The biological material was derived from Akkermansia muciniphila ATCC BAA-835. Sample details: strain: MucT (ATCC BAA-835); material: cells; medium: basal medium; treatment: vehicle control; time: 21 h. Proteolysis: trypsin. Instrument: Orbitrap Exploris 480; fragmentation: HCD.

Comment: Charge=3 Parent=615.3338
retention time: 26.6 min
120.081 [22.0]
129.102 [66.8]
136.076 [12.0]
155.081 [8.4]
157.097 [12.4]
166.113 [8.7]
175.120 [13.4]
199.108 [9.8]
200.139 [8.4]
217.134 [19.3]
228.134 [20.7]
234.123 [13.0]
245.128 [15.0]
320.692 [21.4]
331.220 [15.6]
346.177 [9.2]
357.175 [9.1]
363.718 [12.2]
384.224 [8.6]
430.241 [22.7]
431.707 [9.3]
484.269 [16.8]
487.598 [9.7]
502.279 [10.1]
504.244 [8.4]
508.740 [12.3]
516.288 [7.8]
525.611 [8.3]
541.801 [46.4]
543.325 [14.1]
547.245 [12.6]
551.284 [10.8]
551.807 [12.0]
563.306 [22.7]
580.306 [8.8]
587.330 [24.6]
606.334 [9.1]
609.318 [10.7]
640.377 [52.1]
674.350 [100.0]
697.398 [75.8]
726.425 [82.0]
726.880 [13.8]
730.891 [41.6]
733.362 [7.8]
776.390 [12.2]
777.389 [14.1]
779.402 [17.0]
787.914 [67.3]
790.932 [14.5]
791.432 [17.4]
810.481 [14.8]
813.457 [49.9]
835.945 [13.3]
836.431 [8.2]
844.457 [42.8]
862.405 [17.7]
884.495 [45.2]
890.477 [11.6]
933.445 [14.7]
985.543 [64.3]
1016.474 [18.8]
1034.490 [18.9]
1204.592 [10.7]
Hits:
* TQRFEAEATLGPLASPR	0.90
Formula: C80H130N24O26 | Monoisotopic mass: 1842.9588 Da | Precursor mass error: +11.2 ppm | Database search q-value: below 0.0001 | Order not fixed by the main ion series: T1-A6, A14-P16
Interpreted peaks:
120.081 [22.0] F immonium
129.102 [66.8] ?
136.076 [12.0] ?
155.081 [8.4] ?
157.097 [12.4] ?
166.113 [8.7] ?
175.120 [13.4] y1
199.108 [9.8] ?
200.139 [8.4] ?
217.134 [19.3] ?
228.134 [20.7] ?
234.123 [13.0] ?
245.128 [15.0] ?
320.692 [21.4] y6(2+)
331.220 [15.6] ?
346.177 [9.2] ?
357.175 [9.1] ?
363.718 [12.2] ?
384.224 [8.6] ?
430.241 [22.7] y4
431.707 [9.3] b7(2+)
484.269 [16.8] ?
487.598 [9.7] ?
502.279 [10.1] ?
504.244 [8.4] ?
508.740 [12.3] b9-18(2+)
516.288 [7.8] ?
525.611 [8.3] ?
541.801 [46.4] ?
543.325 [14.1] y5
547.245 [12.6] ?
551.284 [10.8] ?
551.807 [12.0] ?
563.306 [22.7] ?
580.306 [8.8] ?
587.330 [24.6] ?
606.334 [9.1] ?
609.318 [10.7] p-18(3+)
640.377 [52.1] y6
674.350 [100.0] ?
697.398 [75.8] y7
726.425 [82.0] ?
726.880 [13.8] ?
730.891 [41.6] ?
733.362 [7.8] b6
776.390 [12.2] ?
777.389 [14.1] ?
779.402 [17.0] ?
787.914 [67.3] ?
790.932 [14.5] ?
791.432 [17.4] ?
810.481 [14.8] y8
813.457 [49.9] ?
835.945 [13.3] ?
836.431 [8.2] ?
844.457 [42.8] ?
862.405 [17.7] b7
884.495 [45.2] ?
890.477 [11.6] ?
933.445 [14.7] b8
985.543 [64.3] ?
1016.474 [18.8] b9-18
1034.490 [18.9] b9
1204.592 [10.7] b11